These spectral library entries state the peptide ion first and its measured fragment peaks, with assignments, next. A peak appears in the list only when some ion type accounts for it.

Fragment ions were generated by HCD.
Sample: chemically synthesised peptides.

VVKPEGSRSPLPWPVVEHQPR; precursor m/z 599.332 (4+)
110.071 8 imm H
169.133 7 internal PV-CO
171.149 30 a2
175.119 7 y1
197.129 11 internal PV
199.144 14 b2
228.171 7 internal VK
272.170 8 y2
284.140 15 internal PW
383.203 12 y6^2
400.230 11 y3
481.265 64 y8^2
537.291 27 y4
549.797 45 y19^4
550.048 60 y19^4 isotope
575.833 43 b11^2
622.827 10 y10^2
624.362 12 b12^2
666.332 30 y5
690.029 100 y18^3
717.398 63 b13^2
732.729 51 y19^3
733.061 77 y19^3 isotope
765.400 46 y6
815.455 12 b15^2
864.468 17 y7
961.521 49 y8
1034.535 10 y18^2
Reliability: 99%